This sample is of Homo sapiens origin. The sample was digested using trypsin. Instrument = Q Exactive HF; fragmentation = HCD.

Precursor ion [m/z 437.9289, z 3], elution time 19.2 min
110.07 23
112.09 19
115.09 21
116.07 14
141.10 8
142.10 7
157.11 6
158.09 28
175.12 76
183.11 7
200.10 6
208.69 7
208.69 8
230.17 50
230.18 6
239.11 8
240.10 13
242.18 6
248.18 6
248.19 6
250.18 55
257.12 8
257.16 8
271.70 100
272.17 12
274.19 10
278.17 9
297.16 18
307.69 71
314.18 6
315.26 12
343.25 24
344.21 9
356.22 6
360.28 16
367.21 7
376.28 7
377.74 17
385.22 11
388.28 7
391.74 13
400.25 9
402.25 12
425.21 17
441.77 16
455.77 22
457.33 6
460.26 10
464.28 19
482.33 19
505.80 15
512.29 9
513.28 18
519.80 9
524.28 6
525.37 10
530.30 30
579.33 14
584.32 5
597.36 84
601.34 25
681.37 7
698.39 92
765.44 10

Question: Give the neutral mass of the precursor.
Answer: 1310.765 Da, the result of (m/z minus 1.00728) times 3.

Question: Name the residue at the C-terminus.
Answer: Arginine, R.

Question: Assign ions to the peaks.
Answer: y(1)+ (175.12) | y(2)+ (274.19) | y(3)+ (402.25) | y(4)+ (530.30) | y(5)+ (601.34) | y(6)+ (698.39) | b(1)+ (343.25) | b(2)++ (250.18) | b(3)++ (307.69) | b(4)++ (356.22) | b(5)++ (391.74) | b(6)++ (455.77) | b(7)++ (519.80) | y(1)-H2O+ (157.11) | y(1)-NH3+ (158.09) | y(2)-NH3+ (257.16) | y(3)-NH3+ (385.22) | y(4)-H2O+ (512.29) | y(4)-NH3+ (513.28) | y(5)-NH3+ (584.32) | y(6)-NH3+ (681.37) | b(2)-NH3+ (482.33) | b(3)-NH3+ (597.36) | b(5)-NH3+ (765.44) | a(1)+ (315.26) | int(AQ) (200.10) | int(QQ) (257.12) | int(PAQ) (297.16) | int(PAQQ) (425.21) | int(PAQQV) (524.28) | immonium R-NH3 (112.09) | tag ion (230.17)

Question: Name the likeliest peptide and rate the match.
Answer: [TMT6plex]-LRDPAQQVR
ID confidence: 99%

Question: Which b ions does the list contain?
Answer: b1, b2, b3, b4, b5, b6 and b7.